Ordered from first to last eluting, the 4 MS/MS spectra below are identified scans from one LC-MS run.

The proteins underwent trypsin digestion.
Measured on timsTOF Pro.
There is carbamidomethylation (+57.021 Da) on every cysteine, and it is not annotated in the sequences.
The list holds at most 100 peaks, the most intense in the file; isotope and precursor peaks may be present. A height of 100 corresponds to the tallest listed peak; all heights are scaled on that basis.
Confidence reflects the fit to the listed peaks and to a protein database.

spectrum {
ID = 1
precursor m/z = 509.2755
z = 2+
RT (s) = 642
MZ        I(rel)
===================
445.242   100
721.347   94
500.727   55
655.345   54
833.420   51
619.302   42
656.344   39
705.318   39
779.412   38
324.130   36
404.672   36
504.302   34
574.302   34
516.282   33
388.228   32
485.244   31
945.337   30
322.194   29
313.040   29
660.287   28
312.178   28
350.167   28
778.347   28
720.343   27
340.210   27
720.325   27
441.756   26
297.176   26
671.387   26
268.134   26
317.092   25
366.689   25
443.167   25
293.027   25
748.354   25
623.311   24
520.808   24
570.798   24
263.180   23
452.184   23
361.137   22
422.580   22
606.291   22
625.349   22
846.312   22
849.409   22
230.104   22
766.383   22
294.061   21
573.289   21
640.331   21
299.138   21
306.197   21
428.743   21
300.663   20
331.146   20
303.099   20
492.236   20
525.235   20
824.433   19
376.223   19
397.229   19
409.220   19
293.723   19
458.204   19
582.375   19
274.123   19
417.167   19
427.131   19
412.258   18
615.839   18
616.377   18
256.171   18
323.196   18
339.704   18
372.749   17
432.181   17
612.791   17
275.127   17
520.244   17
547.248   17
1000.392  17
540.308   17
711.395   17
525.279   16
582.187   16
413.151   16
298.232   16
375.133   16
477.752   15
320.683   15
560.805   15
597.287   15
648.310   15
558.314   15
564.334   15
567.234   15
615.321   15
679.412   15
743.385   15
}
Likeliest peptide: AIIM(+15.99)GAPGSGK, probability 0.90
Theoretical neutral mass: 1016.5325 Da
Cleavages seen: 4 of 10
Order not fixed by the main ion series: A1-I2, A6-K11
Marked peaks: b4 445.24 | y9 833.42 | y6 516.28 | y8 720.34 | y7 573.29

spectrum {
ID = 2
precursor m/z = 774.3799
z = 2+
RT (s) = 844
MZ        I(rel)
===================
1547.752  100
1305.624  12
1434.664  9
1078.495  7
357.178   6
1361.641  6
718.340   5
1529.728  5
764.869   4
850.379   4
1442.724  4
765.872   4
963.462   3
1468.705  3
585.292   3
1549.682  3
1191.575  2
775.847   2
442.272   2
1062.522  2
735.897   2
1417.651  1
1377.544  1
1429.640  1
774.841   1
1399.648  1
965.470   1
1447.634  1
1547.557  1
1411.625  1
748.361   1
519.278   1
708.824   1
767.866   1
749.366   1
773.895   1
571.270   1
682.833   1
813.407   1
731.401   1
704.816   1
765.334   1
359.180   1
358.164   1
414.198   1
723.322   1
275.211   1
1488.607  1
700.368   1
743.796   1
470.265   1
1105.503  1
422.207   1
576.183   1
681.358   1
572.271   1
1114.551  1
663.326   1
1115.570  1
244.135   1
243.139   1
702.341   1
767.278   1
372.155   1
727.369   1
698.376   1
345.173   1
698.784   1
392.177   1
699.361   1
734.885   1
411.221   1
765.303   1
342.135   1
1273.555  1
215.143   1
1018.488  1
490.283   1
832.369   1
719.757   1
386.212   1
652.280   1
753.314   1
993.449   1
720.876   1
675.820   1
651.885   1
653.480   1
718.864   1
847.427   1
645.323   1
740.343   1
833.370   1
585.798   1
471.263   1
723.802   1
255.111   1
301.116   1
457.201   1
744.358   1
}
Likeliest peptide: IENIDLDSEEDKK, probability 0.99
Theoretical neutral mass: 1546.7362 Da
Cleavages seen: 9 of 12
Protein: Elongation factor 1-beta, putative (PBANKA_0814200, A0A509AKU6)
Order not fixed by the main ion series: S8-E9, E10-D11
Marked peaks: parent 1547.75 | y11 1305.62 | y12 1434.66 | y9 1078.50 | b3 357.18 | y7 850.38 | y8 963.46 | b5 585.29 | y10 1191.58 | y12-NH3 1417.65 | y4 519.28 | y12-H2O(2+) 708.82 | b7 813.41 | y6-H2O(2+) 359.18 | y2 275.21 | b4 470.27 | b6-NH3 681.36 | b2 243.14 | b6 698.38 | b11 1273.56 | a2 215.14 | y7-H2O 832.37 | y7-H2O isotope 833.37 | b4 isotope 471.26

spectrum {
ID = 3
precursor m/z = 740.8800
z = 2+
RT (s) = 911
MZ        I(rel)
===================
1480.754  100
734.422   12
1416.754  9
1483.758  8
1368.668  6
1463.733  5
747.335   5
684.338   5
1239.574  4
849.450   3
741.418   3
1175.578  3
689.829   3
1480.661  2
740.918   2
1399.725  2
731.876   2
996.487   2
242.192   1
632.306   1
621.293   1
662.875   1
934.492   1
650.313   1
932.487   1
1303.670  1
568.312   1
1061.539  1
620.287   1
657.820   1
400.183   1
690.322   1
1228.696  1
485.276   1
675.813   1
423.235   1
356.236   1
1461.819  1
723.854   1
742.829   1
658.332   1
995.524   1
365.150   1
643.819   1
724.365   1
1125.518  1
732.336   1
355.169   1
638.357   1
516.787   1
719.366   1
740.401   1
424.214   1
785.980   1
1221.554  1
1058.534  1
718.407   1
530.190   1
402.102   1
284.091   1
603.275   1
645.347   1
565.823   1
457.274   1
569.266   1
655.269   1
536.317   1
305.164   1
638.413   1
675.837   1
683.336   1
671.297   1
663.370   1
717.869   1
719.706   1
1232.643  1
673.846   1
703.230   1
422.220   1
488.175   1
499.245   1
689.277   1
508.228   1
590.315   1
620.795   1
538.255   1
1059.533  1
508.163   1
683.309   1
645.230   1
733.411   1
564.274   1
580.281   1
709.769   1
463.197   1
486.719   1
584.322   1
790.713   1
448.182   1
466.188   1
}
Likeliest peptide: IKNEM(+15.99)DPTLTFR, probability 0.90
Theoretical neutral mass: 1479.7392 Da
Cleavages seen: 7 of 11
Order not fixed by the main ion series: N3-E4, P7-T8, T10-R12
Marked peaks: parent 1480.75 | y6 734.42 | b6 747.34 | y11(2+) 684.34 | y10 1239.57 | y7 849.45 | y10-CH4SO 1175.58 | parent-H2O(2+) 731.88 | y8 996.49 | b5 632.31 | y8-CH4SO 932.49 | y11-CH4SO 1303.67 | b5-CH4SO 568.31 | y10(2+) 620.29 | b4 485.28 | y3 423.24 | y10-H2O 1221.55 | y4 536.32 | y2-NH3 305.16 | b6-CH4SO 683.34

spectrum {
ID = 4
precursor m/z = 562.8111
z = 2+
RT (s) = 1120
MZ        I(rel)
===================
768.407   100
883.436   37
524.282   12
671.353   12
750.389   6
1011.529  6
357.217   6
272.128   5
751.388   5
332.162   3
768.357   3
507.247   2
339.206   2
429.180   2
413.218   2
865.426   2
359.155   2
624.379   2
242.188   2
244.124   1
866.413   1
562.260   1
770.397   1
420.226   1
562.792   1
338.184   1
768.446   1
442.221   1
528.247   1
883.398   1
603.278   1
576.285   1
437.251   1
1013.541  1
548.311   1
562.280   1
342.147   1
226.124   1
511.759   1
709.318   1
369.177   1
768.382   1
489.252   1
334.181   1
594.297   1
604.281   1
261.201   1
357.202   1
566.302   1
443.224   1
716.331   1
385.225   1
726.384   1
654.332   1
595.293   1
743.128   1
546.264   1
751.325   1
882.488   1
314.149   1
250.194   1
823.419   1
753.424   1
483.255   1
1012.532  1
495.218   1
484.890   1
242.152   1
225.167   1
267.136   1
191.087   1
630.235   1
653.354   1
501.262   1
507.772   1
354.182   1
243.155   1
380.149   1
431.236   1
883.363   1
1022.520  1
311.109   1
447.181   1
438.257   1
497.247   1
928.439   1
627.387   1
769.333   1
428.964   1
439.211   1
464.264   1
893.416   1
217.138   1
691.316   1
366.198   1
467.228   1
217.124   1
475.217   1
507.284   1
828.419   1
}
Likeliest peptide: LKDPFSVYR, probability 0.99
Theoretical neutral mass: 1123.6026 Da
Cleavages seen: 7 of 8
Order not fixed by the main ion series: Y8-R9
Marked peaks: y6 768.41 | y7 883.44 | y4 524.28 | y5 671.35 | y6-H2O 750.39 | y8 1011.53 | b3 357.22 | y6-H2O isotope 751.39 | internal PFS 332.16 | b3-H2O 339.21 | y7-H2O 865.43 | b2 242.19 | y7-NH3 866.41 | y3-NH3 420.23 | y2 338.18 | y7(2+) 442.22 | y3 437.25 | internal PFSVY 594.30 | y5-NH3 654.33 | internal PFS-H2O 314.15 | y8 isotope 1012.53 | y3 isotope 438.26